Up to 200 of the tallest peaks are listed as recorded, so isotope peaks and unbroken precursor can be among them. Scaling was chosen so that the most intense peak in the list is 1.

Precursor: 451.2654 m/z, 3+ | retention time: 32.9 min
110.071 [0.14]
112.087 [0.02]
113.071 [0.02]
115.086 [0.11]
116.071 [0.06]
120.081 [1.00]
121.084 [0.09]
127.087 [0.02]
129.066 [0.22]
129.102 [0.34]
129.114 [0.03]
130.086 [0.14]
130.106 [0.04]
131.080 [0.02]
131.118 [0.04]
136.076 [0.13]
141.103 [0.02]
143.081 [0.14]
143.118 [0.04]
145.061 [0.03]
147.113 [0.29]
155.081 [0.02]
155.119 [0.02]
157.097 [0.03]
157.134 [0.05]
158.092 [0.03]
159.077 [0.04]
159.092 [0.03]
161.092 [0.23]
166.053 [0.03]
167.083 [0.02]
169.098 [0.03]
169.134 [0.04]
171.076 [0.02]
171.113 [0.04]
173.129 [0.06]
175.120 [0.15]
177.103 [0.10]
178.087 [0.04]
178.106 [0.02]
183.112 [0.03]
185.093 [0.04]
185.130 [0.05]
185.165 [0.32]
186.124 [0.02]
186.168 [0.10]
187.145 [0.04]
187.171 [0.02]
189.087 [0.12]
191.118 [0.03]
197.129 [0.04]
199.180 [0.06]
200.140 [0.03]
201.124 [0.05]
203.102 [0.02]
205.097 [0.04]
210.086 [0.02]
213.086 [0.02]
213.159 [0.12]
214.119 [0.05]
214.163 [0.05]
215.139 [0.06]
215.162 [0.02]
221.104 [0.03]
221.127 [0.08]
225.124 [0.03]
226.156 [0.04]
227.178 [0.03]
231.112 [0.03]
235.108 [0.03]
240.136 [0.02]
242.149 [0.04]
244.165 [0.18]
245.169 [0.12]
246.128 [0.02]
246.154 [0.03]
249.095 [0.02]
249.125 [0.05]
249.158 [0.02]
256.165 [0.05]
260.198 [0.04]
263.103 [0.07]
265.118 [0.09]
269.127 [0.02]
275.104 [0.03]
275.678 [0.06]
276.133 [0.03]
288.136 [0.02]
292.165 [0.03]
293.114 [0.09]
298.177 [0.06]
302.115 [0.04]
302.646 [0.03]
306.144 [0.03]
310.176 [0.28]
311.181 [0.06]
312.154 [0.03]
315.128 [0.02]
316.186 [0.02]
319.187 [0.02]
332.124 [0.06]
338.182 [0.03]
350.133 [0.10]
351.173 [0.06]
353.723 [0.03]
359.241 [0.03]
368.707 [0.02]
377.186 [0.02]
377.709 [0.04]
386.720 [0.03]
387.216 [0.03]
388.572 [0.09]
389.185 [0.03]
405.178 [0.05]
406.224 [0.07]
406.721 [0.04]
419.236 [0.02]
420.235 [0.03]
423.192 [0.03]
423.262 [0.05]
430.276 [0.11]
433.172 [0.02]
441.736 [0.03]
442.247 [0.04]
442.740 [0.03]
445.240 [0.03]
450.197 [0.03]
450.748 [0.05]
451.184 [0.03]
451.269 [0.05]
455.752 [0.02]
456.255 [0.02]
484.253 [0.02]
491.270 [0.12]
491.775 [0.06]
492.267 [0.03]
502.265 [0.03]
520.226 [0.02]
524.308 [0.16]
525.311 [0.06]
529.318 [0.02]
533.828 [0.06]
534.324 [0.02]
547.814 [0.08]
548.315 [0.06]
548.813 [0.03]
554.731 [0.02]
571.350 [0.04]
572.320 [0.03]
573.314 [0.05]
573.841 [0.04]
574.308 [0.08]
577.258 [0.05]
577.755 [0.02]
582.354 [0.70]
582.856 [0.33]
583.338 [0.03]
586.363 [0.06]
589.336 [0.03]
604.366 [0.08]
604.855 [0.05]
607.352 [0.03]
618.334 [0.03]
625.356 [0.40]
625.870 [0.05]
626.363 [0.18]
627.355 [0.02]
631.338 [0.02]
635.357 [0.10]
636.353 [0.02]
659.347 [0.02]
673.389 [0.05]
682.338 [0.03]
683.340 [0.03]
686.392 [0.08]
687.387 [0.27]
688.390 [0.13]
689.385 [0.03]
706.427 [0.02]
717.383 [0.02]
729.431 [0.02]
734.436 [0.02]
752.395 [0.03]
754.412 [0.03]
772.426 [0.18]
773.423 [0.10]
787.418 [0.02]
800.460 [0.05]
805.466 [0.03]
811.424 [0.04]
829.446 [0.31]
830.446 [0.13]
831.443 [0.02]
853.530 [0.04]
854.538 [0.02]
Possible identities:
* TSPGRGPLGVALAR (99%)
Molecular formula: C58H102N20O17
Calculated monoisotopic mass: 1350.7732 Da
Precursor error: +0.9 ppm
Explained intensity: 16%
Cleavages seen: 9 of 13
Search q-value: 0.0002
From protein: Inactive phospholipase C-like protein 2 (Plcl2, Q8K394)
Location: 71-84
Species: Mus musculus
Residues whose order the peaks leave open: G4-R5, G6-L8, G9-V10
Identified fragments: y1 at 175.12 | y2 at 246.15 | y3 at 359.24 | y4 at 430.28 | y6 at 586.36 | y9 at 853.53 | y11 2+ at 533.83 | y12 2+ at 582.35 | y12 3+ at 388.57 | y13 2+ at 625.87 | b2 at 189.09 | b13 2+ at 589.34 | y1-NH3 at 158.09 | y12-NH3 2+ at 573.84 | b2-H2O at 171.08 | a2 at 161.09 | imm. R-NH3 at 112.09 | imm. R at 129.11 | y12 2+ iso1 at 582.86 | y9 iso1 at 854.54
Probably mixed in: AGFTTIYK [z=2] - b2 at 129.07 | y1 at 147.11 | b3 at 276.13 | y2 at 310.18 | y3 at 423.26 | y4 at 524.31 | y5 at 625.36 | y6 at 772.43 | y7 at 829.45

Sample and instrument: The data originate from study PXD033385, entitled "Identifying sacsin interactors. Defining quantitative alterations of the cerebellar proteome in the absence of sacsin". The study covers Homo sapiens and Mus musculus. The sample: strain: C57BL/6; material: cerebellum; genotype: Sacs knockout; extract: whole tissue lysate (8 M urea); method: Orbitrap Exploris 480. Proteolytic enzyme: trypsin. The method of fragmentation was HCD.